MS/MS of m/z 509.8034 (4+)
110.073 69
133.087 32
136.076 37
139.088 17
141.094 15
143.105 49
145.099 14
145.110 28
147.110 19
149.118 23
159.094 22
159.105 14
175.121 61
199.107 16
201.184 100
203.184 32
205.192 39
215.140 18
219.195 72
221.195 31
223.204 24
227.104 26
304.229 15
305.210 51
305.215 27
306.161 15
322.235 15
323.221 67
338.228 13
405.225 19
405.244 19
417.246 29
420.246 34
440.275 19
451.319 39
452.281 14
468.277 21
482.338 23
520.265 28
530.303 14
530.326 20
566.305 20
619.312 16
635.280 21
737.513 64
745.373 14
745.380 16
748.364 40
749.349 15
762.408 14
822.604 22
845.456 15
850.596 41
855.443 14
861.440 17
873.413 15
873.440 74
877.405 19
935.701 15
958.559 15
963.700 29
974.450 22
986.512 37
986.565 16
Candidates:
#1 (itraq8)-K(itraq8)LLVPEIDDVMR - very strong, 99%
Modifications: an iTRAQ 8-plex tag on the N-terminus and an iTRAQ 8-plex tag on K1 | Chemical formula: C77[13C]14H158N22[15N]2O25S | Monoisotopic mass: 2035.1961 Da | Explained intensity: 26% | Cleavages seen: 11 of 11 | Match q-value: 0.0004 | Species: Felis catus
Annotation: y(1) = 175.121, whole tag = 305.210, y(2) = 306.161, y(3) = 405.225, b(3)^2 = 482.338, y(4) = 520.265, y(5) = 635.280, b(1) = 737.513, y(6) = 748.364, a(2) = 822.604, b(2) = 850.596, y(7) = 877.405, a(3) = 935.701, b(3) = 963.700, y(8) = 974.450

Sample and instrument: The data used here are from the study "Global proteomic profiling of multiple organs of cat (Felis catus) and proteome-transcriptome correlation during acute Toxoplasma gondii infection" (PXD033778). Sample origin: Felis catus. Sample conditions: time: 7 days post-infection. The digesting enzyme was trypsin. Note that the instrument was TripleTOF 5600.